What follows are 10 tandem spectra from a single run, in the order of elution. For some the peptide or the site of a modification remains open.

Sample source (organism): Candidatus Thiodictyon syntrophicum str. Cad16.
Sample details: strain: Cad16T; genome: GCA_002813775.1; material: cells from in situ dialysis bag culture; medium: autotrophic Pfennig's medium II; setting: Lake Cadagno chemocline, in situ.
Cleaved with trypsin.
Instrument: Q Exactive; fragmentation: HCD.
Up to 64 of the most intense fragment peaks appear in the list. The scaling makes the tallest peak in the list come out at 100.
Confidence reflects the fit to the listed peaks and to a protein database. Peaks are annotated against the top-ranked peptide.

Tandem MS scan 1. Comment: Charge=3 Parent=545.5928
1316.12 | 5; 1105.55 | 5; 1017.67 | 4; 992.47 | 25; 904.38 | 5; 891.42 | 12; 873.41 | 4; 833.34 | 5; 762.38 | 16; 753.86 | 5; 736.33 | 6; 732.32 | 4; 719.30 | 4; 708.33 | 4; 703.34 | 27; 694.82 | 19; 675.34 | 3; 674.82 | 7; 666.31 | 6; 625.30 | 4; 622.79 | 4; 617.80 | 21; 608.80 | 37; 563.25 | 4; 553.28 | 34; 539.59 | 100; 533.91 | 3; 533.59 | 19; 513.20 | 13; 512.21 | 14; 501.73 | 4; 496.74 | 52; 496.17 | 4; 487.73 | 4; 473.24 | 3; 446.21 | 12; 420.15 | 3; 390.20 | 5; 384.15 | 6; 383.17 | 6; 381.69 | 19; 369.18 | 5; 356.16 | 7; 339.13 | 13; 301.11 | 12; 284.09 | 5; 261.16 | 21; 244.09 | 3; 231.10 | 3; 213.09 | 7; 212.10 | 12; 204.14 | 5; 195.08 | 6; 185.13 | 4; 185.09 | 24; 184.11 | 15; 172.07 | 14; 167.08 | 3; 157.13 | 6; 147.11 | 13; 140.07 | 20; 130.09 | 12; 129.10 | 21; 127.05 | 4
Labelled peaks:
129.10	y1-H2O
130.09	y1-NH3
147.11	y1
172.07	int GN
204.14	y2
212.10	b2-H2O
213.09	b2-NH3
231.10	int TE
244.09	int NE
261.16	y3
301.11	int GNE
381.69	y7++
383.17	b4-H2O
384.15	b4-NH3
390.20	y4
446.21	y8++
487.73	y9-H2O++
496.74	y9++
512.21	b5-H2O
513.20	b5-NH3
539.59	p-H2O+++
553.28	y10++
608.80	y11-H2O++
617.80	y11++
625.30	b6-H2O
666.31	y12-NH3++
674.82	y12++
675.34	y6
694.82	y13-NH3++
703.34	y13++
753.86	y14++
762.38	y7
891.42	y8
992.47	y9
1105.55	y10
Putative peptide: QTGNELTESREEGGK
Chance of being right: 99%
Formula: C64H107N21O29
Bonds covered: 13 of 14
Species: Candidatus Thiodictyon
Observed mass: 1633.757 Da

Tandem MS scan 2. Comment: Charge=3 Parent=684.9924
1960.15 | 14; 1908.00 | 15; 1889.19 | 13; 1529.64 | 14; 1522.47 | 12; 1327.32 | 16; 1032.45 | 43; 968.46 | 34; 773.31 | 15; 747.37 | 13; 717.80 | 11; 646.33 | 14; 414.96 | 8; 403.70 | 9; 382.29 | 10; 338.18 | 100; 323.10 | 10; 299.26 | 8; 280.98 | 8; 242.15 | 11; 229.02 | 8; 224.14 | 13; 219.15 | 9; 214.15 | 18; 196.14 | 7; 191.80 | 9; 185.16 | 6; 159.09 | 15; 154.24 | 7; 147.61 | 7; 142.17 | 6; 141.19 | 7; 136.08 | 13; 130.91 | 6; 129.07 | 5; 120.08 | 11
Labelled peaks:
136.08	Imm-Y
159.09	Imm-W
214.15	a2
224.14	b2-H2O
242.15	b2
338.18	y2
1032.45	y8
Putative peptide: QLVVWGNHSPTM(ox)YADYR
Chance of being right: 60%
Observed mass: 2051.955 Da

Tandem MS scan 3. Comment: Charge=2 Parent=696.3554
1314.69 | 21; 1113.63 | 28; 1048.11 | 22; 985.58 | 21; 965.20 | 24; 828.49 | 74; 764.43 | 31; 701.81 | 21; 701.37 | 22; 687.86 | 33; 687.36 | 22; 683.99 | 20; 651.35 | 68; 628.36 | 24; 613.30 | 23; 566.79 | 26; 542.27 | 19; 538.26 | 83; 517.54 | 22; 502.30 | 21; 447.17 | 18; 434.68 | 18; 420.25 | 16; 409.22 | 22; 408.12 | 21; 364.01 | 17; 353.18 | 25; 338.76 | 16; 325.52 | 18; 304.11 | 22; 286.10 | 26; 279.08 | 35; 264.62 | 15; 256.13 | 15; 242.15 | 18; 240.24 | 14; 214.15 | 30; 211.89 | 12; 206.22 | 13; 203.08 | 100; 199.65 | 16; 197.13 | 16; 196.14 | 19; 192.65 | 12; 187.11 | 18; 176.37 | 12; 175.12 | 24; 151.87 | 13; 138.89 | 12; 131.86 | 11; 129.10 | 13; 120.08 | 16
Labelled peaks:
129.10	y1-H2O
279.08	b2
408.12	b3
502.30	y5
828.49	y8
1113.63	y11
Putative peptide: M(ox)MEGVNVLANAVK
Chance of being right: 45%
Other candidates: MM(ox)EGVNVLANAVK (prob. 40%)
Species: Candidatus Thiodictyon
Observed mass: 1390.696 Da

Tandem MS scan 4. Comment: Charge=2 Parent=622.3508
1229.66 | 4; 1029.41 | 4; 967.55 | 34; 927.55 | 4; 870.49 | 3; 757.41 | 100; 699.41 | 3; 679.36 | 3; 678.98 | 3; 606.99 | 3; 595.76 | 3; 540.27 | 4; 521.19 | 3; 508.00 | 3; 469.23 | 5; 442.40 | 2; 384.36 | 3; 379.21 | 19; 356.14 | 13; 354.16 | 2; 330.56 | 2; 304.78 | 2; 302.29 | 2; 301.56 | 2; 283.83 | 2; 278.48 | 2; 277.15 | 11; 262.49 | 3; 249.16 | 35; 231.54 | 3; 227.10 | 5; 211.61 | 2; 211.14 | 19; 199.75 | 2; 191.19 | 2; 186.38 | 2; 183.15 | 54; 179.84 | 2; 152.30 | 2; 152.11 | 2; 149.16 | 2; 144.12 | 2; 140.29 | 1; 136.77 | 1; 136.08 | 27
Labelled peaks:
136.08	Imm-Y
183.15	int PI-CO
211.14	int PI
227.10	int PE
249.16	a2
277.15	b2
356.14	int PEE
379.21	y7++
469.23	int IPEE
540.27	int PEEIA
757.41	y7
870.49	y8
967.55	y9
Putative peptide: IYPIPEEIAAK
Chance of being right: 90%
Formula: C59H94N12O17
Bonds covered: 3 of 10
Species: Candidatus Thiodictyon
Observed mass: 1242.687 Da

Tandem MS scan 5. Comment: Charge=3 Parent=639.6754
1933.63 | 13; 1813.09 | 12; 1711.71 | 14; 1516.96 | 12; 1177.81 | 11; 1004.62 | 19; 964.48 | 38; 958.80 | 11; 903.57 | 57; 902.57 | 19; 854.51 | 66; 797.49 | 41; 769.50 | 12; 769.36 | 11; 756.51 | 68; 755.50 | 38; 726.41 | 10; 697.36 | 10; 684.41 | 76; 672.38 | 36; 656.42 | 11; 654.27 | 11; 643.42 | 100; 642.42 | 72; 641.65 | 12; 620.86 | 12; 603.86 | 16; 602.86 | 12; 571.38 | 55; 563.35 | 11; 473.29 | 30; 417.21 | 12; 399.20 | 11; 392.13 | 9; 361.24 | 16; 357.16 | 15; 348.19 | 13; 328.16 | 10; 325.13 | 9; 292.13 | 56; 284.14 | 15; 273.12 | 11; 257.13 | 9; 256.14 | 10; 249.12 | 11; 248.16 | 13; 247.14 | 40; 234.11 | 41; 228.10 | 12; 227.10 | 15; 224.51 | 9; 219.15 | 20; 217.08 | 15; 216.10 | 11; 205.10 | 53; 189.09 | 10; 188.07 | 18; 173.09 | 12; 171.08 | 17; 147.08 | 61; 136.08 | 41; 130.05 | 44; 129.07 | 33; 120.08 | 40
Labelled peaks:
120.08	b2-NH3++
130.05	y1-NH3
136.08	Imm-Y
147.08	y1
216.10	y2-H2O
217.08	y2-NH3
219.15	b4-NH3++
234.11	y2
684.41	b6
769.50	a7
797.49	b7
854.51	b8
Putative peptide: RVVVTELGPEALQQYSQ
Chance of being right: 90%
Formula: C84H137N23O28
Bonds covered: 5 of 16
Species: Candidatus Thiodictyon
Observed mass: 1916.004 Da
Likely interfering peptide: GAGSTFIAPLLTK, 2+, precursor 638.37. Ions: b2 129.07, y2 248.16, b4 273.12, y3 361.24, y5 571.38, y6 642.42, y7 755.50, y8 902.57

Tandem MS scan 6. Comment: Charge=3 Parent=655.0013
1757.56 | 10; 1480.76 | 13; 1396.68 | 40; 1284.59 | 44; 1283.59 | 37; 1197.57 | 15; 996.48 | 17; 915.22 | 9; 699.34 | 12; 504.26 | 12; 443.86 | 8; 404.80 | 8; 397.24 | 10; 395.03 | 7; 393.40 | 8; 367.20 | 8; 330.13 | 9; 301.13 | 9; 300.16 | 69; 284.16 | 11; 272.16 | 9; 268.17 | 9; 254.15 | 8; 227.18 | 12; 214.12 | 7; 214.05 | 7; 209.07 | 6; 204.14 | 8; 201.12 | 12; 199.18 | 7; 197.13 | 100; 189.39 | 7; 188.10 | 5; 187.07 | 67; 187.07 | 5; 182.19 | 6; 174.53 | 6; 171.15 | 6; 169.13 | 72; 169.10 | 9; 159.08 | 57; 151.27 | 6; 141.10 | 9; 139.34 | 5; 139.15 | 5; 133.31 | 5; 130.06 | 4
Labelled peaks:
159.08	a2
187.07	b2
204.14	y2
268.17	int APV
272.16	a3
300.16	b3
367.20	y3
397.24	int PVIS
504.26	y4
996.48	y8
1283.59	y11
1284.59	y11 isotope
1396.68	y12
Putative peptide: DALAPVISAETIDYHYGK
Chance of being right: 90%
Formula: C89H135N21O29
Bonds covered: 8 of 17
Species: Candidatus Thiodictyon
Observed mass: 1961.982 Da

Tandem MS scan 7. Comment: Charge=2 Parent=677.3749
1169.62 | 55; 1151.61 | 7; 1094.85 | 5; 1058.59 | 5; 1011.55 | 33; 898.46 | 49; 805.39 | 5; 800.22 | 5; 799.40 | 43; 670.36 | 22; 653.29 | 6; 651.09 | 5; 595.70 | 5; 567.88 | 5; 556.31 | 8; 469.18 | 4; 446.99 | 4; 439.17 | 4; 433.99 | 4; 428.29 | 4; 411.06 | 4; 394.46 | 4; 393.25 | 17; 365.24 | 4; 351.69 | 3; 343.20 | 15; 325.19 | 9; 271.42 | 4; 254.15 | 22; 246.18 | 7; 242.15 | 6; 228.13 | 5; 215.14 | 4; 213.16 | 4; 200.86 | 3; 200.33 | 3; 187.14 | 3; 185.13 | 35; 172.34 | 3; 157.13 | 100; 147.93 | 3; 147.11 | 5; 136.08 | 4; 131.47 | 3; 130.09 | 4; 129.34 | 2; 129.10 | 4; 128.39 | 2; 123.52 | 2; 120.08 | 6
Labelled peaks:
120.08	Imm-F
129.10	y1-H2O
130.09	y1-NH3
136.08	Imm-Y
147.11	y1
157.13	a2
185.13	b2
187.14	int TL-CO
213.16	int LV
215.14	int TL
242.15	b3
246.18	y2
325.19	b4-H2O
343.20	b4
393.25	y3
556.31	y4
670.36	y5
799.40	y6
898.46	y7
1011.55	y8
1151.61	y10-H2O
1169.62	y10
Putative peptide: AIGTLVENYFVK
Chance of being right: 99%
Formula: C64H100N14O18
Bonds covered: 10 of 11
Species: Candidatus Thiodictyon
Observed mass: 1352.735 Da

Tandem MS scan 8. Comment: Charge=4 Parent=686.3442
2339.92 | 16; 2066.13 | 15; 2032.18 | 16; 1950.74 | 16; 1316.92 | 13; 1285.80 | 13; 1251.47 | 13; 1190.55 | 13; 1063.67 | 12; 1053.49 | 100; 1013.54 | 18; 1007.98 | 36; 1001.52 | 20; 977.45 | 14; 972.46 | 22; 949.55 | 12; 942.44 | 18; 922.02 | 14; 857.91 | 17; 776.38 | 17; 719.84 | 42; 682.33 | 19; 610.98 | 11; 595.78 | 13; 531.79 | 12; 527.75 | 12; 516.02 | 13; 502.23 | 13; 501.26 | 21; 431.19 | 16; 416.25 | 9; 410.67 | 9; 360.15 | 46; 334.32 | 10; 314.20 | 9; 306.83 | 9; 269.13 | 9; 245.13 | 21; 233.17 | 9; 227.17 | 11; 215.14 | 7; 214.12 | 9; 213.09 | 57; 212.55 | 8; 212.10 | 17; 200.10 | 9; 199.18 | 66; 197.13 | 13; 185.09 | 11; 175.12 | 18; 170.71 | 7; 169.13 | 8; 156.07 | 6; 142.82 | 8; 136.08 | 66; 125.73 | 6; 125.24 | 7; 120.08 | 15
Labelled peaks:
120.08	Imm-F
136.08	Imm-Y
175.12	y1
185.09	int PD-CO
197.13	int IT-H2O
199.18	a2
200.10	int AAG
213.09	int PD
214.12	int AAA
215.14	int IT
227.17	b2
360.15	int PDF
431.19	int PDFA
502.23	int PDFAA
595.78	y10++
719.84	y12++
776.38	y13++
857.91	y14++
972.46	y17++
1007.98	y18++
1053.49	y9
1190.55	y10
Putative peptide: IIPDFAAAGATYITFHPEASEHIDR
Chance of being right: 90%
Formula: C125H184N32O38
Bonds covered: 9 of 24
Species: Candidatus Thiodictyon
Observed mass: 2741.348 Da

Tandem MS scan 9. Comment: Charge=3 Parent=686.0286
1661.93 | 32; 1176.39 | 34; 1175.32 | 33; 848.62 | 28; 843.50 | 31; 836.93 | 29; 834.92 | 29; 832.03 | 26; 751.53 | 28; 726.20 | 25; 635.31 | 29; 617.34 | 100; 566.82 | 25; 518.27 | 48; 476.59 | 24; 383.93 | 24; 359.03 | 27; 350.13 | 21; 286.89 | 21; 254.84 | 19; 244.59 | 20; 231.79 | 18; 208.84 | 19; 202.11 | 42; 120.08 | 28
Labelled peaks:
518.27	y5
617.34	y6
843.50	y8
Putative peptide: DANLTAGQVDEVILVGGQTR
Chance of being right: 60%
Observed mass: 2055.064 Da

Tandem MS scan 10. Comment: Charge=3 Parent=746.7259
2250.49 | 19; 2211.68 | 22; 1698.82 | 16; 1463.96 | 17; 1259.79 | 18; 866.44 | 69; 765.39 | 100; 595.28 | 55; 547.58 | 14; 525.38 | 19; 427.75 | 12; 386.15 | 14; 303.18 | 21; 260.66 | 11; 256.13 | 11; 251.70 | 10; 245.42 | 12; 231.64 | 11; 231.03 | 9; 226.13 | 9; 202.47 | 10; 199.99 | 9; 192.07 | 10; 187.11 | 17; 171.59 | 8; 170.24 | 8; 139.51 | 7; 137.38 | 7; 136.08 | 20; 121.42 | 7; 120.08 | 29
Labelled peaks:
120.08	Imm-F
136.08	Imm-Y
303.18	y2
595.28	y4
765.39	y6
866.44	y7
Putative peptide: VGLGLLDWNGFSLTGIYEQR
Chance of being right: 60%
Observed mass: 2237.156 Da